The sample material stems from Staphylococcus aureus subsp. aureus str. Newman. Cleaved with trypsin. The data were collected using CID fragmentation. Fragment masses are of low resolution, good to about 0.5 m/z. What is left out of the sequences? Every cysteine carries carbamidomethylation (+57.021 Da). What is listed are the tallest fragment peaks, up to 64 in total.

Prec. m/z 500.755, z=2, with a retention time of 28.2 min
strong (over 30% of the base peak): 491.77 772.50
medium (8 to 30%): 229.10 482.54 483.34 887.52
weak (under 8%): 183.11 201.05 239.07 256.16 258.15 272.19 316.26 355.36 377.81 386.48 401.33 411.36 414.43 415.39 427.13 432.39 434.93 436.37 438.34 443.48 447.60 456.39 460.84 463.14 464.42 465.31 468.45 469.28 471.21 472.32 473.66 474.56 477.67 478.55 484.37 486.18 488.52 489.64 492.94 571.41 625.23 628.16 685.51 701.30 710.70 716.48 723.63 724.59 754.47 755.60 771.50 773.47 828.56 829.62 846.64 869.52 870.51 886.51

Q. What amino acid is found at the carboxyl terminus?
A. Lysine, written K.

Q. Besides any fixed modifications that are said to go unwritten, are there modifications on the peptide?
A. Yes. Present: a heavy SILAC label on K9.

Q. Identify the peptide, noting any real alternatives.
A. IDSNSESLK[Label:13C(6)15N(2)]
Match probability: 99%

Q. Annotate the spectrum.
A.
229.10,b2
316.26,b3
355.36,y3
377.81,y7-H2O++
491.77,precursor-H2O++
571.41,y5
685.51,y6
754.47,y7-H2O
755.60,y7-H2O isotope
772.50,y7
773.47,y7 isotope
869.52,y8-H2O
887.52,y8

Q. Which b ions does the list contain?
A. b2 and b3.

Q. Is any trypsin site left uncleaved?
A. It has none.